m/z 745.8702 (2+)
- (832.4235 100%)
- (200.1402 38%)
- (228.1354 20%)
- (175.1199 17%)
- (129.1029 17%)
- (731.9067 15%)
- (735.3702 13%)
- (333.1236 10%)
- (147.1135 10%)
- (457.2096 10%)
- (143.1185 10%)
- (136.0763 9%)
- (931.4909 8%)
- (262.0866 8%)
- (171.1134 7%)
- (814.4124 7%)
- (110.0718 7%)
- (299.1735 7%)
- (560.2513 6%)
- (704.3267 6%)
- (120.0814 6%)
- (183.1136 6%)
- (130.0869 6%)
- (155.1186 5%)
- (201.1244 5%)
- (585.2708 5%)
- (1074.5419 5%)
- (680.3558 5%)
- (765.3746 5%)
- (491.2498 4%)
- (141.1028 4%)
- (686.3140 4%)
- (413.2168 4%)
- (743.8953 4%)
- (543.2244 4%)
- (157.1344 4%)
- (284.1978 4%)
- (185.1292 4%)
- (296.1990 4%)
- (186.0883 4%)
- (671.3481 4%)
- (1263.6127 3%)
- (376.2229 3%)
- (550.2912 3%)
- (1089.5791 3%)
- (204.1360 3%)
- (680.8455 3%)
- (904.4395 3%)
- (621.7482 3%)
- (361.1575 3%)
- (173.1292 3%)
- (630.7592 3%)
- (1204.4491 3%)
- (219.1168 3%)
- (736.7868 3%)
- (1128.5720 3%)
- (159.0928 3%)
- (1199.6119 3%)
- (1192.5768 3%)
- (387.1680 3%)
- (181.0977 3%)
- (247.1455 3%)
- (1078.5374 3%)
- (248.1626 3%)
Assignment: NIANM[Oxidation]VPPFDQTK [99%]
Modifications: oxidation on M5 | Chemical formula: C65H103N17O21S | Calculated mass: 1489.7235 Da | Mass error: +1.6 ppm | Intensity explained: 66% | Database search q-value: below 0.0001 | Precursor neutral mass: 1489.726 Da | Order not fixed by the main ion series: N1-I2, P8-F9
Ions assigned:
120.0814 → imm(F)
129.1029 → y1-H2O
130.0869 → y1-NH3
147.1135 → y1
157.1344 → int. IA-CO
185.1292 → int. IA
186.0883 → int. AN
200.1402 → a2
228.1354 → b2
248.1626 → y2
262.0866 → int. NM[Oxidation]
299.1735 → b3
333.1236 → int. ANM[Oxidation]
361.1575 → int. NM[Oxidation]V
376.2229 → y3
413.2168 → b4
457.2096 → int. PPFD
491.2498 → y4
543.2244 → b5-NH3
560.2513 → b5
585.2708 → int. PPFDQ
686.3140 → int. PPFDQT
735.3702 → y6
814.4124 → y7-H2O
832.4235 → y7
931.4909 → y8
1078.5374 → y9
1128.5720 → y10-CH4SO
1192.5768 → y10
1199.6119 → y11-CH4SO
1263.6127 → y11

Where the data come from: Enzyme: trypsin. Tandem mass spectra were obtained by HCD.